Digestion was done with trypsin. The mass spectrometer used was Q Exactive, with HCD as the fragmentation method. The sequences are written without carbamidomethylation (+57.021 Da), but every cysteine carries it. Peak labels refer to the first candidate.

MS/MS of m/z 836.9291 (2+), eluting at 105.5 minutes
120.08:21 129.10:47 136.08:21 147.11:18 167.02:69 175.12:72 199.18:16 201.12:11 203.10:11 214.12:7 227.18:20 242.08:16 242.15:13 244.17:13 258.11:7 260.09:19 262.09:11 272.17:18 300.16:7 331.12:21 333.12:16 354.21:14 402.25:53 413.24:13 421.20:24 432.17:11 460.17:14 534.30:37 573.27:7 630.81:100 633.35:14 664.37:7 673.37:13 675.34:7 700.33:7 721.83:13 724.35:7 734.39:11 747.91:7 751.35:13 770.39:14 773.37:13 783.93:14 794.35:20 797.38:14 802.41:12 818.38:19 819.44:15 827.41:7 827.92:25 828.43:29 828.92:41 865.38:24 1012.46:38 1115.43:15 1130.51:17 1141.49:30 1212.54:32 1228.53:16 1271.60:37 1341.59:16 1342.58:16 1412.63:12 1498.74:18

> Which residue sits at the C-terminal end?
R, that is, arginine.

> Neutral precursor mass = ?
Mass (neutral) 1671.844 Da, computed as (m/z − 1.00728) × 2.

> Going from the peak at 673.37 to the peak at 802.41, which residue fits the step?
A difference of 129.04 is observed; it matches glutamate (E), residue mass 129.04.

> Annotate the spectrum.
y1 (175.12); a2 (199.18); b2 (227.18); internal LAD (300.16); y3 (402.25); b4 (413.24); y10++ (630.81); y5 (673.37); b12++ (700.33); y6 (802.41); parent-H2O++ (827.92); y9-NH3 (1130.51); b11 (1271.60); b13 (1498.74)

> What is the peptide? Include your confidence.
- ILADLSEEERDQVR	0.99

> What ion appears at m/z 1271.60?
m/z 1271.60 is due to b11, that is, the first 11 residues (ILADLSEEERD), charge 1+.

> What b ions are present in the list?
b2, b4, b11, b12 and b13.

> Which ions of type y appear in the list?
y1, y3, y5, y6 and y10.